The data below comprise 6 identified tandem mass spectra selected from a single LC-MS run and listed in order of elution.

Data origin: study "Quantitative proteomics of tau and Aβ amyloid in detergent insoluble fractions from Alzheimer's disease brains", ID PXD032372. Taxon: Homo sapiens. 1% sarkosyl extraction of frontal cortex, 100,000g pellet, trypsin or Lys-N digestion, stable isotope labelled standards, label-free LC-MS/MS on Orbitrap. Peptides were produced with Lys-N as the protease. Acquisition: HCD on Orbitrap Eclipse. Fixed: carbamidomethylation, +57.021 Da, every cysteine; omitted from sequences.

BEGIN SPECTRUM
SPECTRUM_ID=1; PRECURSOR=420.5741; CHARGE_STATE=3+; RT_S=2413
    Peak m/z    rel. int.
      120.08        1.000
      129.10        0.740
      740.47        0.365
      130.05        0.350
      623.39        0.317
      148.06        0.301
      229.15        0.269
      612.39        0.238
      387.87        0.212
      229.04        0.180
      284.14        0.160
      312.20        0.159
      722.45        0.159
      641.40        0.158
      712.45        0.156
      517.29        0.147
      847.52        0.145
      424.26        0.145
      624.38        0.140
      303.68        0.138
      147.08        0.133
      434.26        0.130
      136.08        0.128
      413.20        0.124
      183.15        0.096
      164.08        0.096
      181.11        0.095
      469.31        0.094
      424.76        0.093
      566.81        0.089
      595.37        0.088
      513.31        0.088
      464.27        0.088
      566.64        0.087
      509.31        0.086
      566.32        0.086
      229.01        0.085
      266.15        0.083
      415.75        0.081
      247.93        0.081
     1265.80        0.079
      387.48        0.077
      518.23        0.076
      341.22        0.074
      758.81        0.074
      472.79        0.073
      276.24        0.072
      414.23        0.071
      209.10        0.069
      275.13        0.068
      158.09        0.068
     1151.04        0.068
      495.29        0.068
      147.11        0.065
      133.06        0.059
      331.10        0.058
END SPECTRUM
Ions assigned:
- y1-H2O+, 130.05
- y1+, 148.06
- y4+, 413.20
- b8-NH3++, 415.75
- b8++, 424.26
- b9-NH3++, 464.27
- b9++, 472.79
- b5-NH3+, 509.31
- y11++, 566.32
- b8+, 847.52
Candidates, best first:
1. KVLANLAHPPAE - 0.90
Precursor mass error: -2.3 ppm
Source protein: Protein-tyrosine kinase 2-beta (PTK2B, Q14289)
Species: Homo sapiens
Precursor neutral mass: 1258.700 Da

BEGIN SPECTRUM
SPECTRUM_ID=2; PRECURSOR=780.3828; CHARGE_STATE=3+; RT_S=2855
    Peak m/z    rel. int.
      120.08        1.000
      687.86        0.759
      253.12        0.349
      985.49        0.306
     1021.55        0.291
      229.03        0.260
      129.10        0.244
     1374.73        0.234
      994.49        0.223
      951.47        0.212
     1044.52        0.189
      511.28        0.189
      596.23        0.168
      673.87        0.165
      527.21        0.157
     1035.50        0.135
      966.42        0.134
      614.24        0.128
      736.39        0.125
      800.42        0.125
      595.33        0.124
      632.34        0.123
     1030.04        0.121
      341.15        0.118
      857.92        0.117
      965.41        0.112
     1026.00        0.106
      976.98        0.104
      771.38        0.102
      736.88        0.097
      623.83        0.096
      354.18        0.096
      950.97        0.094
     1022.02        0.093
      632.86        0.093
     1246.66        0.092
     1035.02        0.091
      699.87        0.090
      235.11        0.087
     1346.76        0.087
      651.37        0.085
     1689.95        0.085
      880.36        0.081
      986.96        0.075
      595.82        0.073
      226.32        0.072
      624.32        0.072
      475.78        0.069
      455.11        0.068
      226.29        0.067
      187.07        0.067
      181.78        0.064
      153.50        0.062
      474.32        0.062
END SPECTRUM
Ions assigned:
- b3-H2O++, 120.08
- int AD, 187.07
- y2-H2O+, 235.11
- y2+, 253.12
- int PGAD, 341.15
- int PAGQ, 354.18
- b12++, 511.28
- int PGADGE, 527.21
- b14++, 595.33
- b15++, 623.83
- b16++, 687.86
- b17++, 736.39
- b19++, 800.42
- b20++, 857.92
- b22++, 950.97
- b22++ M+1, 951.47
- y10+, 965.41
- y10+ M+1, 966.42
- b23-H2O++, 985.49
- b23++, 994.49
- b12+, 1021.55
- b24-H2O++, 1035.02
- b24-NH3++, 1035.50
- b15+, 1246.66
- b16+, 1374.73
Candidates, best first:
1. KAGARPGGTPGAPAGQPGADGESVFS - 0.90
Precursor mass error: -1.5 ppm
Source protein: Protein bassoon (BSN, Q9UPA5)
Species: Homo sapiens
Precursor neutral mass: 2338.127 Da

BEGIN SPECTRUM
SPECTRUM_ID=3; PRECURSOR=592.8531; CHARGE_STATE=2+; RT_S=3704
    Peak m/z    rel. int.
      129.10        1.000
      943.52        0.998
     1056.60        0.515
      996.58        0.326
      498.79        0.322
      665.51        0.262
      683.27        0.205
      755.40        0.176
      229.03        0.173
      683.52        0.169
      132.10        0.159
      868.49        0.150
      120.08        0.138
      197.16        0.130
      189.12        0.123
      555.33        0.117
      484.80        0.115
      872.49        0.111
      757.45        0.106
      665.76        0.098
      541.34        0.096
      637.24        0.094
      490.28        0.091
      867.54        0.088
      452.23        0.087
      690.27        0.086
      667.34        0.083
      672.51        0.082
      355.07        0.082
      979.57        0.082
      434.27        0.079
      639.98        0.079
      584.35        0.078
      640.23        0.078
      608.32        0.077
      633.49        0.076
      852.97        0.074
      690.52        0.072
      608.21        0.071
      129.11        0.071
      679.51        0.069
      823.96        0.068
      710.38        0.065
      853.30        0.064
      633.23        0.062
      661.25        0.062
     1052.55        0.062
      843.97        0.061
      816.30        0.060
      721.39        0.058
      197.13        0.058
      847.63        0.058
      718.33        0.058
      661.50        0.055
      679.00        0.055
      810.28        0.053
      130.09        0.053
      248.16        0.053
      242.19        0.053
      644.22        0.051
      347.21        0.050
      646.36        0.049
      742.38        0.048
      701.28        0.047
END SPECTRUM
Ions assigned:
- immonium R, 129.11
- y2+, 189.12
- b2+, 242.19
- b8++, 434.27
- b9-NH3++, 490.28
- b9++, 498.79
- b10++, 555.33
- b5+, 584.35
- y7+, 757.45
- b8+, 867.54
- y8+, 872.49
- y9+, 943.52
- b9-NH3+, 979.57
- b9+, 996.58
- y10+, 1056.60
Candidates, best first:
1. KIADRLGLELG - 0.99
Precursor mass error: -0.7 ppm
Precursor neutral mass: 1183.692 Da

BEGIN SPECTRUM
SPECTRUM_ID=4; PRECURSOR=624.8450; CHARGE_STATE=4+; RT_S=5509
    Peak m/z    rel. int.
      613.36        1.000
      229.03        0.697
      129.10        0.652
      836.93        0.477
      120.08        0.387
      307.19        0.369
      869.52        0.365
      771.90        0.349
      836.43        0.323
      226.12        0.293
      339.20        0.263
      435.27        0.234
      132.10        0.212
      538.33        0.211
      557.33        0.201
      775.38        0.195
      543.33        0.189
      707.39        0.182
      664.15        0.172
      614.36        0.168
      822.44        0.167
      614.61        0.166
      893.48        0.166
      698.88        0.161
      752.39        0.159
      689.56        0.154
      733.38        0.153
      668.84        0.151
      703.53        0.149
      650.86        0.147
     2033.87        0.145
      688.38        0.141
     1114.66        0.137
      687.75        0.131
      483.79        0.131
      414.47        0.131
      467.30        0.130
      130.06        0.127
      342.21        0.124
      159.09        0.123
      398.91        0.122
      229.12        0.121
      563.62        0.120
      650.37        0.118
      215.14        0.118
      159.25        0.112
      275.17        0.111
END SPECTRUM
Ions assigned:
- immonium F, 120.08
- immonium W, 159.09
- int TI, 215.14
- b2-H2O+, 226.12
- y3+, 275.17
- y6++, 307.19
- int PQI, 339.20
- int EIV, 342.21
- b8++, 435.27
- int PQIK, 467.30
- b9++, 483.79
- b10++, 557.33
- y6+, 613.36
- b11++, 650.37
- b11++ M+1, 650.86
- b12-NH3++, 698.88
- b12++, 707.39
- b13++, 771.90
- b14++, 836.43
- b14++ M+1, 836.93
- b8+, 869.52
Candidates, best first:
1. KDTIARALPFWNEEIVPQIKAG - 0.90
Precursor mass error: -1.1 ppm
Source protein: Phosphoglycerate mutase 2 (PGAM2, P15259)
Species: Homo sapiens
Precursor neutral mass: 2495.351 Da

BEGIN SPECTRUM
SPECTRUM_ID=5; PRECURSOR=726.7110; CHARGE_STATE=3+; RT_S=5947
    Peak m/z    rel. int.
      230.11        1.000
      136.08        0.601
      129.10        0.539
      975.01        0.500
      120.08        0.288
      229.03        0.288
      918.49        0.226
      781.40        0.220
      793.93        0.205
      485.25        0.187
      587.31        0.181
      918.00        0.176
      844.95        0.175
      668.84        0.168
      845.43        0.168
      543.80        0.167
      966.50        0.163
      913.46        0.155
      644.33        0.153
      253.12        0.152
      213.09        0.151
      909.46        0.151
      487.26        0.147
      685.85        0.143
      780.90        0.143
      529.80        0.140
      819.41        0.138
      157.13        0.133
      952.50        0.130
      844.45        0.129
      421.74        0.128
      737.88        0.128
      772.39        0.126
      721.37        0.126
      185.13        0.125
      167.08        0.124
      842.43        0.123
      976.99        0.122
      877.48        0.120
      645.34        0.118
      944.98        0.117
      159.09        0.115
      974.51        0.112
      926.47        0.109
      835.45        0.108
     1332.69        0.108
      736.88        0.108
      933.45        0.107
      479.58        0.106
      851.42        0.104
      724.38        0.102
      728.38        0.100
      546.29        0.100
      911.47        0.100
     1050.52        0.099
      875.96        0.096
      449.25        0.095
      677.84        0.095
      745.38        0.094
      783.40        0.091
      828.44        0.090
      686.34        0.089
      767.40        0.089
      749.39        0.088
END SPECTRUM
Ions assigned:
- immonium F, 120.08
- y2-NH3+, 213.09
- y2+, 230.11
- b5+, 546.29
- b13-H2O++, 728.38
- y13-H2O++, 772.39
- y13++, 781.40
- b14++, 793.93
- b15-H2O++, 835.45
- b15++, 844.45
- b15++ M+1, 844.95
- b8+, 845.43
- b16-NH3++, 909.46
- b16++, 918.00
- b17-NH3++, 966.50
- b17++, 975.01
Candidates, best first:
1. KSDSKALDLLDRMLTFNPN - 0.90
Precursor mass error: -1.8 ppm
Source protein: Mitogen-activated protein kinase 3 (MAPK3, P27361)
Species: Homo sapiens
Precursor neutral mass: 2177.111 Da

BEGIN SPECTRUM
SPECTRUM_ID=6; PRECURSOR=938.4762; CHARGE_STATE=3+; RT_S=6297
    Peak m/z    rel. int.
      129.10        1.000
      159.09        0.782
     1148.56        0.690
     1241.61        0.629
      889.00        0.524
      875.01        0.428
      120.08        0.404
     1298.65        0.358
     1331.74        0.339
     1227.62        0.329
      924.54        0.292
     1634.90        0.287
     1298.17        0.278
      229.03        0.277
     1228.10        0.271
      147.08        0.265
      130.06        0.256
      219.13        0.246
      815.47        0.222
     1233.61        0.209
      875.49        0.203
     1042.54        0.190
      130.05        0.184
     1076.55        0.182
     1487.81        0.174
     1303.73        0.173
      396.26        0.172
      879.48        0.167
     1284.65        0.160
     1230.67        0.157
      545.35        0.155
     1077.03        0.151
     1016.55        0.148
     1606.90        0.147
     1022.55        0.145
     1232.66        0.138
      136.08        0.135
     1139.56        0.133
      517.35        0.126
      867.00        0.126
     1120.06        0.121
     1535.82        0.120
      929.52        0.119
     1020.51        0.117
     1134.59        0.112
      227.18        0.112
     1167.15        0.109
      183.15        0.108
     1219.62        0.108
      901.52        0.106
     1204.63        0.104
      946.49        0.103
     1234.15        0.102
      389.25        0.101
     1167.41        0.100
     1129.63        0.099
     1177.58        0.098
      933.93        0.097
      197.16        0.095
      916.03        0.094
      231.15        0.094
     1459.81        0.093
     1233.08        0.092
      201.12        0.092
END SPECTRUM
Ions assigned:
- immonium F, 120.08
- immonium Y, 136.08
- immonium W, 159.09
- y2-H2O+, 201.12
- y2+, 219.13
- b4+, 396.26
- b9+, 879.48
- b10+, 1042.54
- b20++, 1076.55
- b21++, 1120.06
- b22-H2O++, 1139.56
- b22++, 1148.56
- y11+, 1204.63
- b23-NH3++, 1233.08
- b23++, 1241.61
- b24++, 1298.17
- y24-H2O++, 1298.65
Candidates, best first:
1. KAPVPTGEVYFADSFDRGTLSGWILS - 0.90
Precursor mass error: -0.2 ppm
Source protein: Calnexin (CANX, P27824)
Species: Homo sapiens
Precursor neutral mass: 2812.407 Da